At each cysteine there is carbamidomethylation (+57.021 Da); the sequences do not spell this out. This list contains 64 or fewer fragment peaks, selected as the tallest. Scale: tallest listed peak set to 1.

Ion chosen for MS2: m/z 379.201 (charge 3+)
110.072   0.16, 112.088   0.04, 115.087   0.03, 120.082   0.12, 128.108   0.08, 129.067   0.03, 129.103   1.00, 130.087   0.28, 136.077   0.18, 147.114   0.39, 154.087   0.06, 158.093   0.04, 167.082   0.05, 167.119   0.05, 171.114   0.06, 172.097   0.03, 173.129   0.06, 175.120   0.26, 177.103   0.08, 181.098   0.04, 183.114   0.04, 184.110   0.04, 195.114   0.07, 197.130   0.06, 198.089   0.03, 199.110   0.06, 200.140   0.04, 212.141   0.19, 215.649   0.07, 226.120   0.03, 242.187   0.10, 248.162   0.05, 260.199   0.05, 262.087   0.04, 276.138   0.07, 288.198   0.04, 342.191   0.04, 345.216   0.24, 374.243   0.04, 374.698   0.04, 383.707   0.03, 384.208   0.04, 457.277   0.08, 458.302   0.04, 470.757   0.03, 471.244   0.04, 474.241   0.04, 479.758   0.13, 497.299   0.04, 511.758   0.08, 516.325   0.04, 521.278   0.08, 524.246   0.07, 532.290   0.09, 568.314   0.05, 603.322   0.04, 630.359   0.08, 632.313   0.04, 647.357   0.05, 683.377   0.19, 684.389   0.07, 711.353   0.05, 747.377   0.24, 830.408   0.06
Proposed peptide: LKM(+15.99)PEM(+15.99)NIK (very high, 99%)
Elemental formula: C48H86N12O15S2
Explained intensity: 46%
Backbone bonds with an ion: 7 of 8
From protein: Neuroblast differentiation-associated protein AHNAK (AHNAK, Q09666)
Location: 2567-2575
Fragment assignments:
- y1-H2O, 129.10
- y1, 147.11
- y1-NH3, 130.09
- y6, 747.38
- y6-CH4SO, 683.38
- y8-CH4SO++, 479.76
- b2, 242.19
- y8++, 511.76
- y4, 521.28
- y4-CH4SO, 457.28
- b3++, 195.11
- y7-CH4SO, 830.41
- y2, 260.20
- y5-H2O, 632.31
- y3, 374.24

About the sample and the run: The sample is from Homo sapiens. Conditions of this sample: material: integrin adhesion complexes from keratinocytes; time: 72 h culture; extract: DTBP-crosslinked integrin adhesion complex isolation, in-gel trypsin digestion. Digested with trypsin. Instrument | Q Exactive HF.